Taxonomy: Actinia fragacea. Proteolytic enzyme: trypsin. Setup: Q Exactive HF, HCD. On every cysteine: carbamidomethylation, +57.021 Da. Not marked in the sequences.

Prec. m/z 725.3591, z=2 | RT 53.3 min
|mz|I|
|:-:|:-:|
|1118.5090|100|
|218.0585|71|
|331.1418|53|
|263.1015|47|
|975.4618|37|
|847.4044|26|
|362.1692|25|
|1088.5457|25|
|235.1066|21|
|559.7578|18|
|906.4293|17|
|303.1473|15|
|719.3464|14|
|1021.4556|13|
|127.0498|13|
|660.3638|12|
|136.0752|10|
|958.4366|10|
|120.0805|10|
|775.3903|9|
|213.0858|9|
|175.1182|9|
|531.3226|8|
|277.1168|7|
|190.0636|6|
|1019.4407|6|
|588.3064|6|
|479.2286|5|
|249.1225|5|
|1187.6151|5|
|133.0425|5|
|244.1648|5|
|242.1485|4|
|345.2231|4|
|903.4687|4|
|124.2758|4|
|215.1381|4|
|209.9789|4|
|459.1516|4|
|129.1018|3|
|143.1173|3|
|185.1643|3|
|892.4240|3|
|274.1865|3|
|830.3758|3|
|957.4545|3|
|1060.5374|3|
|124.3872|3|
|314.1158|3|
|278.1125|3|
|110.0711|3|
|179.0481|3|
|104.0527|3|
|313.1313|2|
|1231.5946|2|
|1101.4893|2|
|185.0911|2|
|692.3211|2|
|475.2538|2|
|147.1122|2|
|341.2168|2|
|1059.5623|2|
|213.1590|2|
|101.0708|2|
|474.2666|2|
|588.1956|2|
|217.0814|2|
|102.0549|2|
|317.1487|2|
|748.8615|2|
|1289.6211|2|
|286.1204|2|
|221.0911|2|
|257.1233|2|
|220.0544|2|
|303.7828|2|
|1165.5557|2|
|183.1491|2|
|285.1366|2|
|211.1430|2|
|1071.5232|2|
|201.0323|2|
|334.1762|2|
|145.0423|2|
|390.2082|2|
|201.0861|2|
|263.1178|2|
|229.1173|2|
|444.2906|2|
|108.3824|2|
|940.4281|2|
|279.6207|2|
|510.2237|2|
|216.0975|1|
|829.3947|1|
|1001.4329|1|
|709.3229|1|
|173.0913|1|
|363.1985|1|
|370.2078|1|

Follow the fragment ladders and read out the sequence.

The precursor sits at m/z 725.3591 with charge 2+, so the neutral mass is 1448.704 Da.

From the C-terminus, the y series, with water plus one proton (19.018) as its origin:
y1 175.1182: +156.1004 = R
y2 274.1865: +99.0683 = V
y3 345.2231: +71.0366 = A
y4 474.2666: +129.0435 = E
y5 588.3064: +114.0398 = N
y6 719.3464: +131.0400 = M
y7 847.4044: +128.0580 = Q
y8 975.4618: +128.0574 = Q
y9 1088.5457: +113.0839 = L/I
y10 1187.6151: +99.0694 = V
Gap from the last y ion to MH+: 262.10 = possibly D + F, or M + M (order not shown)

Starting from a proton (1.007), the b series reads from the N-terminus:
b2 263.1015: +262.0942 = possibly D + F, or M + M (order not shown)
b3 362.1692: +99.0677 = V
b4 475.2538: +113.0846 = L/I

So far the sequence reads [262.0942 Da]VLQQMNEAVR, with masses in place of the unread parts. I and L are not distinguished.

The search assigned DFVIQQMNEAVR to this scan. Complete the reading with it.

262.0942 = DF (calculated 262.095)
Peptide mass: 1448.708 Da (calculated).

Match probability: 99%
Peak identities: 175.1182: y(1) | 274.1865: y(2) | 345.2231: y(3) | 474.2666: y(4) | 588.3064: y(5) | 719.3464: y(6) | 847.4044: y(7) | 975.4618: y(8) | 1088.5457: y(9) | 1187.6151: y(10) | 263.1015: b(2) | 362.1692: b(3) | 475.2538: b(4) | 829.3947: y(7)-H2O | 830.3758: y(7)-NH3 | 957.4545: y(8)-H2O | 479.2286: y(8)-H2O++ | 1071.5232: y(9)-NH3 | 958.4366: b(8)-H2O | 235.1066: a(2) | 334.1762: a(3) | 341.2168: internal VIQ | 370.2078: internal IQQ | 101.0708: imm Q | 102.0549: imm E | 104.0527: imm M | 120.0805: imm F